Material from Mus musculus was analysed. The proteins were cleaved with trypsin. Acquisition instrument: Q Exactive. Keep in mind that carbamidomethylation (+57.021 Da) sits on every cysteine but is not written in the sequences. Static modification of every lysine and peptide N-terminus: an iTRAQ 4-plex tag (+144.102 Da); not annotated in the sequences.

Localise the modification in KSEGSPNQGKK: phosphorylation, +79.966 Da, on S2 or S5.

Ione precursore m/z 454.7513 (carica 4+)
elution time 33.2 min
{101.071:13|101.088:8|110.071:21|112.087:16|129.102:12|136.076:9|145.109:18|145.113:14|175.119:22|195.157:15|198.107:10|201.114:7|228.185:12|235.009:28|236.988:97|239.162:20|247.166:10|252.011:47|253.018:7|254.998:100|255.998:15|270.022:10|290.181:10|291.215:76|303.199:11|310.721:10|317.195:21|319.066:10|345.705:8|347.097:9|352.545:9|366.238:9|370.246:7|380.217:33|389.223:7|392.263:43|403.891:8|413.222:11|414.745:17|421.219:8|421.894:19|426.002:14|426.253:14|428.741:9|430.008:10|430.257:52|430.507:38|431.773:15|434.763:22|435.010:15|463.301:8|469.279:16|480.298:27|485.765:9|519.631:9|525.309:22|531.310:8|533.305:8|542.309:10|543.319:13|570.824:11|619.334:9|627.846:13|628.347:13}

The site is S5: KSEGS(ph)PNQGKK. The ion evidence from b3^2 at 317.195 and b4^2 at 345.705 matches a modified S5 and not a modification on S2.

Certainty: 99%
Assigned peaks: 101.07 = Q immonium | 145.11 = intact tag | 291.22 = y1 | 310.72 = y3^2 | 317.20 = b3^2 | 345.71 = b4^2 | 366.24 = y4-NH3^2 | 380.22 = b5-H3PO4^2 | 428.74 = b6-H3PO4^2 | 430.26 = precursor-H3PO4^4 | 430.51 = precursor-H3PO4^4 M+1 | 431.77 = y5^2 | 480.30 = y6^2 | 485.77 = b7-H3PO4^2 | 543.32 = y8-H3PO4^2